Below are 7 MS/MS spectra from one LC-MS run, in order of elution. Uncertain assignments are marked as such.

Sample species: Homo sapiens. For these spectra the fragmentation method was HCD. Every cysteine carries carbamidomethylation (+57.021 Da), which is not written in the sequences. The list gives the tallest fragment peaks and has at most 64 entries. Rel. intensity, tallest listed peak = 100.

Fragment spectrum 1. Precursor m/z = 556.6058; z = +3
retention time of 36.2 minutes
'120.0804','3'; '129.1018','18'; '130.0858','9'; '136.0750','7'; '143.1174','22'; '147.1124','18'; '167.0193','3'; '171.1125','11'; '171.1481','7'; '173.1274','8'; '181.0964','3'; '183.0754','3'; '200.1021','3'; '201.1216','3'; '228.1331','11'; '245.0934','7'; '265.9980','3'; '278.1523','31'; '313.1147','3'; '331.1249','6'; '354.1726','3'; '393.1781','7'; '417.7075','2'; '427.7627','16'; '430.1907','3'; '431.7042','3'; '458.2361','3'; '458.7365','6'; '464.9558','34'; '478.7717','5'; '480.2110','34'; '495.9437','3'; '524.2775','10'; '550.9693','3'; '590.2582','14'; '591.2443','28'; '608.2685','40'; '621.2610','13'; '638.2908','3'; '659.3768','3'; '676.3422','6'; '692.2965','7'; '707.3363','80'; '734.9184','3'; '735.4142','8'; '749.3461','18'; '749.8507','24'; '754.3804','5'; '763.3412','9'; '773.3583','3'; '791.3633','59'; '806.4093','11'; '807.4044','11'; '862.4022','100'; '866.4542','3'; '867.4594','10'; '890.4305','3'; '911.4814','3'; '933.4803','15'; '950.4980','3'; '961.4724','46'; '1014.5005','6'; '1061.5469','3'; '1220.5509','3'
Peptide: (+42.01)-KEFCKARDEPSMK
Confidence: medium
Other possibilities: none
Peak identities: 147.1124 is y_1 | 278.1523 is y_2 | 862.4022 is y_7 | 431.7042 is y_7^2+ | 1061.5469 is y_9 | 749.3461 is y_12^2+ | 171.1125 is b_1 | 129.1018 is y_1-18 | 130.0858 is y_1-17 | 430.1907 is b_3-17 | 143.1174 is a_1 | 120.0804 is immonium F | 749.8507 is y_12^2+ isotope

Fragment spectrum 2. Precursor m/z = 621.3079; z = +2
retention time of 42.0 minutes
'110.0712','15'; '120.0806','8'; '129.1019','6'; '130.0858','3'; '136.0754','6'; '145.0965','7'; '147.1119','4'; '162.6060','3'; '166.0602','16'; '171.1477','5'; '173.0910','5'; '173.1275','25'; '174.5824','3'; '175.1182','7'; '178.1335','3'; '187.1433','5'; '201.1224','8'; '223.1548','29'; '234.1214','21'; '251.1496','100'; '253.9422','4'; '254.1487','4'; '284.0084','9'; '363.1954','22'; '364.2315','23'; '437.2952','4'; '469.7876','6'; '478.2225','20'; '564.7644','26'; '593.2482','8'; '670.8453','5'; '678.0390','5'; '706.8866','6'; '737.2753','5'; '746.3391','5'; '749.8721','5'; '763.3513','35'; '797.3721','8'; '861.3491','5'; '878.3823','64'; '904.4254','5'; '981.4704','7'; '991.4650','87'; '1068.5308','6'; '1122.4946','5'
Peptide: LHIDGLDDTSR
Confidence: high
Other possibilities: none
Formula: C51H84N16O20
Mass error: -2.8 ppm
From protein: Armadillo repeat-containing protein 1 (ARMC1, Q9NVT9)
Species: Homo sapiens
Peak identities: 175.1182 is y_1 | 363.1954 is y_3 | 478.2225 is y_4 | 593.2482 is y_5 | 763.3513 is y_7 | 878.3823 is y_8 | 991.4650 is y_9 | 564.7644 is y_10^2+ | 251.1496 is b_2 | 364.2315 is b_3 | 861.3491 is y_8-17 | 223.1548 is a_2 | 110.0712 is immonium H

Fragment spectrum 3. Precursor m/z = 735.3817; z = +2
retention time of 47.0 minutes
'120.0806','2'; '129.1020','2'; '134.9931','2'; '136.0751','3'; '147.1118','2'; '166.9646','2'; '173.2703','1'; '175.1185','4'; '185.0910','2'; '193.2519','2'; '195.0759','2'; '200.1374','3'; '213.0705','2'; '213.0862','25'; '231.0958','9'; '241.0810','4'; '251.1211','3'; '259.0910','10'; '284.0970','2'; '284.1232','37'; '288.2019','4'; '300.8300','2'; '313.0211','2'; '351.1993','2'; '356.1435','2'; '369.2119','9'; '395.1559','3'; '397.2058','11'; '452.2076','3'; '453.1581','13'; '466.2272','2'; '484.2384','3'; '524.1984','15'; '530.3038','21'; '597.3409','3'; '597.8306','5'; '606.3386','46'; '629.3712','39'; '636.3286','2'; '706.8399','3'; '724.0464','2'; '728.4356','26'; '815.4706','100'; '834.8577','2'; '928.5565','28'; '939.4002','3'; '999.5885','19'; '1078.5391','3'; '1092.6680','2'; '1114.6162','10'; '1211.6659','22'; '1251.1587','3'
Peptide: EEPDALSVVNQLR
Confidence: high
Other possibilities: none
Formula: C62H104N18O23
Mass error: -2.3 ppm
From protein: Armadillo repeat-containing protein 1 (ARMC1, Q9NVT9)
Species: Homo sapiens
Peak identities: 175.1185 is y_1 | 288.2019 is y_2 | 530.3038 is y_4 | 629.3712 is y_5 | 728.4356 is y_6 | 815.4706 is y_7 | 928.5565 is y_8 | 999.5885 is y_9 | 1114.6162 is y_10 | 1211.6659 is y_11 | 606.3386 is y_11^2+ | 259.0910 is b_2 | 356.1435 is b_3 | 597.8306 is y_11-17^2+ | 241.0810 is b_2-18 | 453.1581 is b_4-18 | 524.1984 is b_5-18 | 231.0958 is a_2 | 185.0910 is int(PD-28) | 213.0862 is int(PD) | 284.1232 is int(PDA) | 397.2058 is int(PDAL) | 484.2384 is int(PDALS)

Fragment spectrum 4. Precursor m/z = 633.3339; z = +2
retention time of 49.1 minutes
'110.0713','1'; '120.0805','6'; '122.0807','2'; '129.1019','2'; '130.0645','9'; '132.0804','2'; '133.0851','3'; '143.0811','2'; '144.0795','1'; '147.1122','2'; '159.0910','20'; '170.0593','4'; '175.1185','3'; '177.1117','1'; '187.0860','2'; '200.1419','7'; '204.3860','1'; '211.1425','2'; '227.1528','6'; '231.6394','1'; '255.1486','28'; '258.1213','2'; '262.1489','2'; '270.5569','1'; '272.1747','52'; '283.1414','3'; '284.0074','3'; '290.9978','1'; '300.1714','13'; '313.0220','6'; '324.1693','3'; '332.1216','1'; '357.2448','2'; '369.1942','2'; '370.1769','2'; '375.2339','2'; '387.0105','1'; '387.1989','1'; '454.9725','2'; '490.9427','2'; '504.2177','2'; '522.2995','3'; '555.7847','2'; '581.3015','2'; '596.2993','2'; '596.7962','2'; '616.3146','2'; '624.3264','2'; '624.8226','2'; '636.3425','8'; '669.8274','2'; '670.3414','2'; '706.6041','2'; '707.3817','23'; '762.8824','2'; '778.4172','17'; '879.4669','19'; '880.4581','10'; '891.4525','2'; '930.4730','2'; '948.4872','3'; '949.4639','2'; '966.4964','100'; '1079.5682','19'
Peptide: WLSTAANFLSR
Confidence: high
Other possibilities: none
Formula: C58H88N16O16
Mass error: -2.5 ppm
From protein: Armadillo repeat-containing protein 1 (ARMC1, Q9NVT9)
Species: Homo sapiens
Peak identities: 175.1185 is y_1 | 262.1489 is y_2 | 375.2339 is y_3 | 522.2995 is y_4 | 636.3425 is y_5 | 707.3817 is y_6 | 778.4172 is y_7 | 879.4669 is y_8 | 966.4964 is y_9 | 1079.5682 is y_10 | 300.1714 is b_2 | 387.1989 is b_3 | 948.4872 is y_9-18 | 949.4639 is y_9-17 | 369.1942 is b_3-18 | 272.1747 is a_2 | 624.3264 is precursor-18^2+ | 624.8226 is precursor-17^2+ | 143.0811 is int(AA) | 120.0805 is immonium F | 159.0910 is immonium W

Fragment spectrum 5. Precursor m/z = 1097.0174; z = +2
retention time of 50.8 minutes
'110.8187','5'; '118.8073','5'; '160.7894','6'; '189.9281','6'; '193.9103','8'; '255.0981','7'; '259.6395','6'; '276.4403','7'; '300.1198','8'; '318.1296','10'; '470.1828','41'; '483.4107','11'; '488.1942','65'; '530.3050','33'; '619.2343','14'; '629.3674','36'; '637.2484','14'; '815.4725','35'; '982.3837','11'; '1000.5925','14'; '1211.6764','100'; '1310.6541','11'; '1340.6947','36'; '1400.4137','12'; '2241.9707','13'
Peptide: (+42.01)-SSTSTMSEEPDALSVVNQLR
Confidence: fairly high
Other possibilities: none
Formula: C89H149N25O37S
Mass error: -2.9 ppm
From protein: Armadillo repeat-containing protein 1 (ARMC1, Q9NVT9)
Species: Homo sapiens
Peak identities: 530.3050 is y_4 | 629.3674 is y_5 | 815.4725 is y_7 | 1211.6764 is y_11 | 318.1296 is b_3 | 637.2484 is b_6 | 300.1198 is b_3-18 | 488.1942 is b_5-18 | 619.2343 is b_6-18

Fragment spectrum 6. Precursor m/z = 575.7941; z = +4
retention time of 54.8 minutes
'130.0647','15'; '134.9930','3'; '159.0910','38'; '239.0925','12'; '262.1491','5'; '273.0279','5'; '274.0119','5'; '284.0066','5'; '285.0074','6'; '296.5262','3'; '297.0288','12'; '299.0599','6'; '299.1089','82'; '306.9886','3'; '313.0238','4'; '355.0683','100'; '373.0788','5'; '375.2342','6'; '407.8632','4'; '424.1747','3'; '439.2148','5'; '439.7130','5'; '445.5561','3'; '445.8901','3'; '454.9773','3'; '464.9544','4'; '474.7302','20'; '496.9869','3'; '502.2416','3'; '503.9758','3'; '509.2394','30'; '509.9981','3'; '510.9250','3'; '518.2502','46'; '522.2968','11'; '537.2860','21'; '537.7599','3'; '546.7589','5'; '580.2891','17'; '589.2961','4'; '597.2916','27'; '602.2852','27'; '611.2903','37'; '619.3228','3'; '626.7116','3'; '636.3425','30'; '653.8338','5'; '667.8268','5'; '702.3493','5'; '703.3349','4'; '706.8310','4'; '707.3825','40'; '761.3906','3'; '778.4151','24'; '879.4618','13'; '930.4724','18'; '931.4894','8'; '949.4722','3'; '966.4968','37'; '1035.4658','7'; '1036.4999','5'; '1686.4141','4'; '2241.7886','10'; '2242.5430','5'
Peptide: RVGSHPEGGASWLSTAANFLSR
Confidence: high
Other possibilities: none
Formula: C100H154N32O31
Mass error: +0.7 ppm
From protein: Armadillo repeat-containing protein 1 (ARMC1, Q9NVT9)
Species: Homo sapiens
Peak identities: 262.1491 is y_2 | 375.2342 is y_3 | 522.2968 is y_4 | 636.3425 is y_5 | 707.3825 is y_6 | 778.4151 is y_7 | 879.4618 is y_8 | 966.4968 is y_9 | 537.2860 is b_5 | 439.2148 is b_9^2+ | 474.7302 is b_10^2+ | 518.2502 is b_11^2+ | 611.2903 is b_12^2+ | 407.8632 is b_12^3+ | 667.8268 is b_13^2+ | 445.5561 is b_13^3+ | 619.3228 is y_5-17 | 761.3906 is y_7-17 | 949.4722 is y_9-17 | 509.2394 is b_11-18^2+ | 602.2852 is b_12-18^2+ | 702.3493 is b_14-18^2+ | 159.0910 is immonium W | 439.7130 is b_9^2+ isotope | 445.8901 is b_13^3+ isotope

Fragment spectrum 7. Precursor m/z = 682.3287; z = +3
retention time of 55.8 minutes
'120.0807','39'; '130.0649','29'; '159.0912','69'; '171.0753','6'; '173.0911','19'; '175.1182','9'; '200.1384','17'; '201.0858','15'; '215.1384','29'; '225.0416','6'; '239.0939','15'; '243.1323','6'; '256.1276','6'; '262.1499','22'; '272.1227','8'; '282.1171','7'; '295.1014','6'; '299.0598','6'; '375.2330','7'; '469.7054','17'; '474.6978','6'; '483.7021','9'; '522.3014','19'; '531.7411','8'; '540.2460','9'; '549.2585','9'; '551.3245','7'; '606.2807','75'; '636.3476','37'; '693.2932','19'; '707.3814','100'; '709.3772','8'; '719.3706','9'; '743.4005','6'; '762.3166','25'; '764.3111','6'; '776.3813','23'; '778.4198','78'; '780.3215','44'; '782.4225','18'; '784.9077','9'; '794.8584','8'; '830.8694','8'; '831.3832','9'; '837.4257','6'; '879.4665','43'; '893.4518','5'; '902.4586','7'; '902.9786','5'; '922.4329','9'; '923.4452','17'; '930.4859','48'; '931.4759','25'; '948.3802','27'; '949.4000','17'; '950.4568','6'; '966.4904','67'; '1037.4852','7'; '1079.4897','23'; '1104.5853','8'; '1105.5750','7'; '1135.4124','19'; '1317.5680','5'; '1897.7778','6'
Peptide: GSHPEGGASWLSTAANFLSR
Confidence: high
Other possibilities: none
Formula: C89H133N27O29
Mass error: -5.9 ppm
From protein: Armadillo repeat-containing protein 1 (ARMC1, Q9NVT9)
Species: Homo sapiens
Peak identities: 175.1182 is y_1 | 262.1499 is y_2 | 375.2330 is y_3 | 522.3014 is y_4 | 636.3476 is y_5 | 707.3814 is y_6 | 778.4198 is y_7 | 879.4665 is y_8 | 966.4904 is y_9 | 282.1171 is b_3 | 693.2932 is b_8 | 780.3215 is b_9 | 483.7021 is b_10^2+ | 1079.4897 is b_11 | 540.2460 is b_11^2+ | 762.3166 is b_9-18 | 948.3802 is b_10-18 | 474.6978 is b_10-18^2+ | 173.0911 is int(TA) | 120.0807 is immonium F | 159.0912 is immonium W